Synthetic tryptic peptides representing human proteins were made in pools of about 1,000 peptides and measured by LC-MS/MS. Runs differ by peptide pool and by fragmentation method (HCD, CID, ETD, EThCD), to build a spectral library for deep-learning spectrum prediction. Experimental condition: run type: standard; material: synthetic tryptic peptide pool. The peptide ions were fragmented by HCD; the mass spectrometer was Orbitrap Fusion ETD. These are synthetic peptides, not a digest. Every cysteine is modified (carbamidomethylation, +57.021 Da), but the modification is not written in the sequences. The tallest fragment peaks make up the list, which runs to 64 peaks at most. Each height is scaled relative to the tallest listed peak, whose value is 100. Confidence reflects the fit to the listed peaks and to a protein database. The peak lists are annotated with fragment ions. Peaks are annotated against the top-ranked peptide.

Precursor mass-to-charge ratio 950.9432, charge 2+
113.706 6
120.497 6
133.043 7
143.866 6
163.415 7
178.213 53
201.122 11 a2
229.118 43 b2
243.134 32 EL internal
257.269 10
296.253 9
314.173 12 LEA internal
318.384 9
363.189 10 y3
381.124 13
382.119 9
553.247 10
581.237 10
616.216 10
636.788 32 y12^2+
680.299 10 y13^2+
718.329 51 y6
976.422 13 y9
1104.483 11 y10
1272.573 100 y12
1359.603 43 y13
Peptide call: VELEASPAQSGNPEETDK, high
Modifications: none | Molecular formula: C78H125N21O34 | Calculated monoisotopic mass: 1899.8698 Da | Precursor mass error: +1.1 ppm | Explained intensity: 69% | Bonds covered: 7 of 17 | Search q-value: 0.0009 | Observed mass: 1899.872 Da | Order not shown by the fragments: V1-E2, L3-A5, P7-A8, S10-N12, P13-E15, T16-K18